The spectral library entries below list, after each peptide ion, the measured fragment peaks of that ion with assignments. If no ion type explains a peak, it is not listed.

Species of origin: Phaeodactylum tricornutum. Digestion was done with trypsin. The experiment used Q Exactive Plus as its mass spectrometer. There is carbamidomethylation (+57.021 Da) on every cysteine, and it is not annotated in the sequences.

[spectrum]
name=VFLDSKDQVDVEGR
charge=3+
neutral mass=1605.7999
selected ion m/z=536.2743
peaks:
120.081/100 [imm F]
158.092/4 [y1-17]
159.076/33 [internal-EG-28]
175.071/3 [internal-DS-28]
175.118/14 [y1]
187.071/18 [internal-EG]
198.123/5 [internal-SK-18]
201.123/4 [internal-LD-28]
203.065/5 [internal-DS]
216.134/13 [internal-SK]
219.148/60 [a2]
229.118/7 [internal-LD]
232.140/24 [y2]
233.164/13 [internal-FL-28]
244.092/3 [internal-DQ]
247.143/21 [b2]
261.159/3 [internal-FL]
313.150/8 [internal-DSK-18]
331.160/6 [internal-DSK]
361.182/9 [y3]
376.186/3 [internal-FLD]
446.187/5 [internal-DSKD]
460.250/26 [y4]
523.265/12 [y9^2+]
558.272/4 [y10-17^2+]
566.781/21 [y10^2+]
575.276/32 [y5]
615.787/3 [y11-17^2+]
624.294/16 [y11^2+]
671.832/3 [y12-18^2+]
674.344/20 [y6]
680.837/14 [y12^2+]
754.371/5 [y13^2+]
784.391/3 [y7-18]
785.377/7 [y7-17]
802.402/22 [y7]
900.402/3 [y8-17]
917.428/47 [y8]
1045.523/4 [y9]
1132.555/6 [y10]
1247.582/5 [y11]
How sure: firm, 99%